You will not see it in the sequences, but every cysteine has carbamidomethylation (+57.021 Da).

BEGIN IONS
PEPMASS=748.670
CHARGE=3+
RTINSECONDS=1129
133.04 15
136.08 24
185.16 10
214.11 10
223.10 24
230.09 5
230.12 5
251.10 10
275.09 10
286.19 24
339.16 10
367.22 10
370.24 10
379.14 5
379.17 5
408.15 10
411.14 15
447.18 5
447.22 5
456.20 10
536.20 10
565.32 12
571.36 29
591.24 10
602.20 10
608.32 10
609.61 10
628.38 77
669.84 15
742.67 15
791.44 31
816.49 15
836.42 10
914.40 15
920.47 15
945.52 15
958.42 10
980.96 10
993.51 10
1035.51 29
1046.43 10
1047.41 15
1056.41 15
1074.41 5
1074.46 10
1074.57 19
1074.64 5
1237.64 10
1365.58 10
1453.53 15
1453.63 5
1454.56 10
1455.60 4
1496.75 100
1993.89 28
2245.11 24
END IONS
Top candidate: SYCYTKQDYDEYGPSIVR (prob. 0.90)
Calculated monoisotopic mass: 2242.9841 Da | Matched intensity: 36% | Order not shown by the fragments: S1-Y2, Y4-D8, P14-R18
Interpreted peaks:
571.36 y5
628.38 y6 +G
791.44 y7 +Y
920.47 y8 +E
1035.51 y9 +D
1993.89 y16
251.10 b2 +SY
411.14 b3 +C
1046.43 b8
370.24 y3-NH3
742.67 precursor-H2O³⁺
133.04 C(cam) immonium
136.08 Y immonium

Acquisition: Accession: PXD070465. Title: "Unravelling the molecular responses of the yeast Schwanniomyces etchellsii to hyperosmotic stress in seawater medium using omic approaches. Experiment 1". Recorded for this sample: organism: Schwanniomyces etchellsii; strain: CECT 11406; material: yeast cells. Cleavage enzyme: trypsin. For these measurements the instrument was TripleTOF 6600+.